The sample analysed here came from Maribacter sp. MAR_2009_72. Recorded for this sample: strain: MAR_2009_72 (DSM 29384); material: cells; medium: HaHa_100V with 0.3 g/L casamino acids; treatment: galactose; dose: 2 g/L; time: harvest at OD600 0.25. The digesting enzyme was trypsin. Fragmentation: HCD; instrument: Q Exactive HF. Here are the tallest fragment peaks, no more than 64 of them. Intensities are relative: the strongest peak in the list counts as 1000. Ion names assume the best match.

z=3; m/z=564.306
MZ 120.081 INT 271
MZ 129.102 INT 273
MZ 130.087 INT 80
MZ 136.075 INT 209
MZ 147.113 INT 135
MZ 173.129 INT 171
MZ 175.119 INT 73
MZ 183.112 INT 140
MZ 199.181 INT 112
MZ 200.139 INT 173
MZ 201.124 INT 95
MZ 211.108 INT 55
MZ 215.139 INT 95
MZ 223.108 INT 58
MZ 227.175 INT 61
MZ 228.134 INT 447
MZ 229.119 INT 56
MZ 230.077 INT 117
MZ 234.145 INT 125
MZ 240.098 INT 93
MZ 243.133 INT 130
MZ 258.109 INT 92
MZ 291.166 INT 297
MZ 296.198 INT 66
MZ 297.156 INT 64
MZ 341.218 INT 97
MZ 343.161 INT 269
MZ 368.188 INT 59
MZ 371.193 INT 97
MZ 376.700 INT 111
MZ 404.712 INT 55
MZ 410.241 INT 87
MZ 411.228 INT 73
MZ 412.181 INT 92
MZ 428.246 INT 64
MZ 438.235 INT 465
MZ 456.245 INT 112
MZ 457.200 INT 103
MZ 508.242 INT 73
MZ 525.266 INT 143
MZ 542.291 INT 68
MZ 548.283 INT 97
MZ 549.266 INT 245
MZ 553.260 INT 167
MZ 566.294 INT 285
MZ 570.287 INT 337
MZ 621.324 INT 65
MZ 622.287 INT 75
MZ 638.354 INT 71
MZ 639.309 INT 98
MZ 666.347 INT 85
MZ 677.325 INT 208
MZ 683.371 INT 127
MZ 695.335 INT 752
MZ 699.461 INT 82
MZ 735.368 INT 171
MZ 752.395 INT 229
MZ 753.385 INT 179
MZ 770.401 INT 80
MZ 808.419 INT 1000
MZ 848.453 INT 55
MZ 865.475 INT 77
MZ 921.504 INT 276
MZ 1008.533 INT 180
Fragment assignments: 147.113 (y(1)+ +K); 234.145 (y(2)+ +S); 291.166 (y(3)+ +G); 438.235 (y(4)+ +F); 566.294 (y(5)+ +Q); 695.335 (y(6)+ +E); 808.419 (y(7)+ +L); 404.712 (y(7)++); 921.504 (y(8)+ +I); 1008.533 (y(9)+ +S); 228.134 (b(2)+ +IN); 341.218 (b(3)+ +I); 456.245 (b(4)+ +D); 570.287 (b(5)+ +N); 683.371 (b(6)+ +L); 770.401 (b(7)+ +S); 129.102 (y(1)-H2O+); 130.087 (y(1)-NH3+); 548.283 (y(5)-H2O+); 549.266 (y(5)-NH3+); 677.325 (y(6)-H2O+); 211.108 (b(2)-NH3+); 553.260 (b(5)-NH3+); 666.347 (b(6)-NH3+); 752.395 (b(7)-H2O+); 865.475 (b(8)-H2O+); 200.139 (a(2)+); 542.291 (a(5)+); 173.129 (internal LS-CO); 183.112 (internal LS-H2O); 199.181 (internal IL-CO); 201.124 (internal LS); 215.139 (internal LE-CO); 227.175 (internal IL); 229.119 (internal ID); 230.077 (internal DN); 240.098 (internal EQ-H2O); 243.133 (internal LE); 258.109 (internal EQ); 343.161 (internal NID); 371.193 (internal LEQ); 457.200 (internal NIDN); 120.081 (F immonium)
Proposed peptides: {"INIDNLSILEQFGSK": "99%"}
Modified residues: none
Explained intensity: 81%
Cleavages seen: 13 of 14
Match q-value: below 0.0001
Precursor neutral mass: 1689.896 Da
Residues whose order the peaks leave open: I1-N2